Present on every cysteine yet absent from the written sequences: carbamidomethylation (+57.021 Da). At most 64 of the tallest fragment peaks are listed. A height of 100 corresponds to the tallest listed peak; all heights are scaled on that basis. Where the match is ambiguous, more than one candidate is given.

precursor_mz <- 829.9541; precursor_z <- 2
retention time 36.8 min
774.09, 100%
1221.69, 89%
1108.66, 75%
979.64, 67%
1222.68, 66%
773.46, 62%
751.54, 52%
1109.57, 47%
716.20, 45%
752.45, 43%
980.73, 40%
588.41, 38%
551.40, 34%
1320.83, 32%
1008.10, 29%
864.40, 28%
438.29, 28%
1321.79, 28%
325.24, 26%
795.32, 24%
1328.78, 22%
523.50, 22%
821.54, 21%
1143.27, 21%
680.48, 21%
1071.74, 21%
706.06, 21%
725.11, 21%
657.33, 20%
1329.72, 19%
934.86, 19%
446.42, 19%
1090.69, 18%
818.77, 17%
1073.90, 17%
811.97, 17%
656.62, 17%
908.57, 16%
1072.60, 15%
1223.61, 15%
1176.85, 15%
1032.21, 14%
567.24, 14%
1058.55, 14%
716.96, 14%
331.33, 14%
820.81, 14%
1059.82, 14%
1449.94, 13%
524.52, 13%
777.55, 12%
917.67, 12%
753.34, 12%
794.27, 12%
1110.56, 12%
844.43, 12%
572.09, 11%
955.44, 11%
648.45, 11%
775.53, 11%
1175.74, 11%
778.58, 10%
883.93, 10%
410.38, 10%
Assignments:
y3: 331.33
a4: 410.38
b4: 438.29
y4: 446.42
a5: 523.50
b5: 551.40
y6: 588.41
b6: 680.48
y13^2+: 725.11
y7: 751.54
y14^2+: 773.46
b7-H2O: 777.55
b8: 908.57
y9: 979.64
y9 M+1: 980.73
b9: 1071.74
b9 M+1: 1072.60
y10: 1108.66
y10 M+1: 1109.57
y11: 1221.69
y11 M+1: 1222.68
y12: 1320.83
y12 M+1: 1321.79
b12: 1328.78
b12 M+1: 1329.72
Best hit: LPQVLEDLYAADLAK
Reliability: 0.99
PTMs: none
Molecular formula: C76H123N17O24
Calculated mass: 1657.8927 Da
Cleavages seen: 10 of 14
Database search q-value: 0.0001
Organism: Eubacterium limosum
Precursor neutral mass: 1657.894 Da
Order taken from the database: D7-L8, L13-K15

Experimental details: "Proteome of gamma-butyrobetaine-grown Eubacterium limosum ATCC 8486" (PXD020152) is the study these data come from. This sample is of Eubacterium limosum origin. Cells lysed (RIPA, urea/thiourea), TCA precipitated, reduced, alkylated, trypsin digested; online 2D LC (high-pH C18 in 8 fractions, then low-pH C18) on Orbitrap Fusion, data-dependent MS/MS. Sample details: strain: ATCC 8486; genome: CP019962.1; material: cells; treatment: gamma-butyrobetaine as growth substrate; dose: 50 mM; medium: defined anaerobic low salt medium. Proteolysis: trypsin. Acquisition instrument: Orbitrap Fusion. Fragment tolerance: 0.5 m/z.